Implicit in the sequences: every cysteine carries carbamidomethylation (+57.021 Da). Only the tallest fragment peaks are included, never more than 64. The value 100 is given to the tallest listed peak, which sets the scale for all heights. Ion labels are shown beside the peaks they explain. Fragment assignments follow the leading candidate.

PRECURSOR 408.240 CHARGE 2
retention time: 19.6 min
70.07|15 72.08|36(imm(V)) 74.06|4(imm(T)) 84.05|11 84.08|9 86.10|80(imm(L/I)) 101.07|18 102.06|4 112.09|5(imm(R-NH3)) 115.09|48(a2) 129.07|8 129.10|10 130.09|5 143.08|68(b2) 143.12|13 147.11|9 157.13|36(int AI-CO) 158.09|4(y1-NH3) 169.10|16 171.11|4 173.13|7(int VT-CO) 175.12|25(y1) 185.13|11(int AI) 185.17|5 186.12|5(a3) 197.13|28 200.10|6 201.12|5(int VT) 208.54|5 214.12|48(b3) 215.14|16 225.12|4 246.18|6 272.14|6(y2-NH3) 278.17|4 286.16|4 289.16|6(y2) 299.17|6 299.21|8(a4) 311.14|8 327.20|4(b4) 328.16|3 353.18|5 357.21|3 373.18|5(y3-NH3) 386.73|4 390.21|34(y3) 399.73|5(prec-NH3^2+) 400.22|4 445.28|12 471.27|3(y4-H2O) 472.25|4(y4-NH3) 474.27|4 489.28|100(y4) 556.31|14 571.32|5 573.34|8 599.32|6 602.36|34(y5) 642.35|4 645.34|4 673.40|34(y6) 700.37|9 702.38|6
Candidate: AAAIVTNR
Assignment confidence: 99%
Modifications: none | Elemental formula: C34H62N12O11 | Bond coverage: 6 of 7 | Precursor neutral mass: 814.465 Da | Order not fixed by the main ion series: none

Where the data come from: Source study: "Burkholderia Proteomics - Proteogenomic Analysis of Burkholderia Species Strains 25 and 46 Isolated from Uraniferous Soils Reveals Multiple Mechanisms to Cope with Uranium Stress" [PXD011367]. Source organism: Burkholderia sp. H5.7(2011). Sample details: strain: SRS-46; genome: SAMN08567954; material: cells; treatment: untreated (no uranium); dose: 0 µM uranium; time: 1 day; medium: 4 M medium with 0.04% yeast extract. The digesting enzyme was trypsin. The experiment used Q Exactive as its mass spectrometer.